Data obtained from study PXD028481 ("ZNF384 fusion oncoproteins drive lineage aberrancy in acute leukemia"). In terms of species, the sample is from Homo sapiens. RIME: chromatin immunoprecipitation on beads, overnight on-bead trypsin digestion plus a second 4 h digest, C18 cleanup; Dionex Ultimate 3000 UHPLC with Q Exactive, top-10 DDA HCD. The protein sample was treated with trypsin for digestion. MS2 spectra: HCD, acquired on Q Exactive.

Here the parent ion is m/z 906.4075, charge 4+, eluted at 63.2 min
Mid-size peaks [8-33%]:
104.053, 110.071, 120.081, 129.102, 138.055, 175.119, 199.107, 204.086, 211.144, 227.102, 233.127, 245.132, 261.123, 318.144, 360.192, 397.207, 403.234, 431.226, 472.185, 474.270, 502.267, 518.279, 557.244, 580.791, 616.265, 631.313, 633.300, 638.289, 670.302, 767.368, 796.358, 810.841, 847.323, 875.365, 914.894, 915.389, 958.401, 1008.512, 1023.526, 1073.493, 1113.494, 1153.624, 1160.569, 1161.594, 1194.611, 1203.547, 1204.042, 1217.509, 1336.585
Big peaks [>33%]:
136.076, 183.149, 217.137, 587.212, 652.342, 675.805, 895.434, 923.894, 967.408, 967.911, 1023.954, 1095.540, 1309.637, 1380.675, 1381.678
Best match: MLESGLPEMNDPYVLSPEDDDDHQKDGK[Formyl]TYR
Assignment confidence: 35%
Observed mass: 3621.601 Da
Ions assigned:
  104.05 immonium M
  110.07 immonium H
  136.08 immonium Y
  175.12 y1
  217.14 a2
  245.13 b2
  360.19 int(PYV)
  397.21 int(GLPE)
  472.19 int(PEMN)
  580.79 y9²⁺
  587.21 int(PEMND)
  616.27 y15³⁺
  631.31 b6
  652.34 y5
  767.37 y6
  810.84 y13²⁺
  875.37 y14²⁺
  914.89 y15-H2O²⁺
  915.39 y15-NH3²⁺
  923.89 y15²⁺
  958.40 y16-H2O²⁺
  967.41 y16²⁺
  967.91 y16²⁺ 13C
  1023.53 y8
  1023.95 y17²⁺
  1073.49 y18²⁺
  1160.57 y9
  1203.55 y20²⁺
  1204.04 y20²⁺ 13C
  1217.51 b11